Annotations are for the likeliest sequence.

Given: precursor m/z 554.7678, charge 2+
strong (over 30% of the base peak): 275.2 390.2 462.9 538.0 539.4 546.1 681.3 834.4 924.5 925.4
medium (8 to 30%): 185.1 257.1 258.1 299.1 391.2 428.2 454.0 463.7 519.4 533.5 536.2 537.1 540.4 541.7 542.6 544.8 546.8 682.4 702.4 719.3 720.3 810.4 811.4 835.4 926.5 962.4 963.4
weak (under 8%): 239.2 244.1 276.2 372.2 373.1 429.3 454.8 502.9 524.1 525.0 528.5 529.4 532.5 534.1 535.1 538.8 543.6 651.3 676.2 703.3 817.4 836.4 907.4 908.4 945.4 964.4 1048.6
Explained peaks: [(185.1, "b2"), (257.1, "y2-H2O"), (258.1, "y2-NH3"), (275.2, "y2"), (299.1, "b3"), (372.2, "y3-H2O"), (390.2, "y3"), (391.2, "y3 13C"), (428.2, "b4"), (429.3, "b4 13C"), (462.9, "y7++"), (519.4, "y8++"), (536.2, "y4-NH3"), (546.1, "prec-H2O++"), (681.3, "y5"), (682.4, "y5 13C"), (702.4, "b6-NH3"), (703.3, "b6-NH3 13C"), (719.3, "b6"), (720.3, "b6 13C"), (810.4, "y6"), (811.4, "y6 13C"), (817.4, "b7-NH3"), (834.4, "b7"), (835.4, "b7 13C"), (907.4, "y7-NH3"), (924.5, "y7"), (925.4, "y7 13C"), (945.4, "b8-NH3"), (962.4, "b8"), (963.4, "b8 13C")]
Top hit: ALNEQYDQK
Posterior probability: 0.99
Mods: none; Elemental formula: C47H73N13O18; Calculated monoisotopic mass: 1107.5197 Da; Precursor error: +1.3 ppm; Share of listed intensity explained: 71%; Cleavages seen: 7 of 8; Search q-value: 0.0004; Observed mass: 1107.521 Da; Residues the ladder does not order: Q5-Y6

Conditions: The study covers Streptococcus agalactiae FSL S3-026 and Streptococcus dysgalactiae subsp. equisimilis SK1249. The digestion used trypsin. Low-resolution MS/MS; allow 0.5 m/z on fragment masses.